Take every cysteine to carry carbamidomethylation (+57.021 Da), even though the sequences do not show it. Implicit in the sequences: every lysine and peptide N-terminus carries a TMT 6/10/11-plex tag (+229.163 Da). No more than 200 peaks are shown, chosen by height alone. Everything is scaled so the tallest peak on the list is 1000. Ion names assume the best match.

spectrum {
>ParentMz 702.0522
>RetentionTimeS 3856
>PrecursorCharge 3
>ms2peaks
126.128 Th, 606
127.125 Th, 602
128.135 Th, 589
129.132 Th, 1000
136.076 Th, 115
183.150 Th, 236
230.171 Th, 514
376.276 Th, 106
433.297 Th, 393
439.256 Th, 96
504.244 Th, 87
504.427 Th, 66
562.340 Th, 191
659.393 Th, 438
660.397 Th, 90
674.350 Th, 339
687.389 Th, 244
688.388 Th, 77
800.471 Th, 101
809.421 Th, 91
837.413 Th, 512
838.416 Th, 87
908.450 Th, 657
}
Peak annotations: 376.276 = y1 +K, 433.297 = y2 +G, 562.340 = y3 +E, 659.393 = y4 +P, 504.244 = b2 +CN, 674.350 = b4 +IG, 837.413 = b5 +Y, 908.450 = b6 +A, 809.421 = a5, 439.256 = int(PILD), 136.076 = Imm-Y, 230.171 = tag ion, 126.128 = reporter, 127.125 = reporter, 128.135 = reporter, 129.132 = reporter, 660.397 = y4 iso1, 838.416 = b5 iso1
Ranked matches:
  CNIGYAPILDVPEGK (0.99)
PTMs: only the fixed ones | Theoretical neutral mass: 2103.1440 Da | Precursor error: -4.4 ppm | Bonds covered: 8 of 14 | Source protein: Mucin-5B (muc2.1, A0AC58IXE6) | Organism: Danio rerio

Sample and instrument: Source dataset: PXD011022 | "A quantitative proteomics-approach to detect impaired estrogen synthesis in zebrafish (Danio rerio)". Sample: Danio rerio. Conditions of this sample: material: liver; time: 21 days exposure. Proteins were cut into peptides with trypsin. Which instrument? Q Exactive.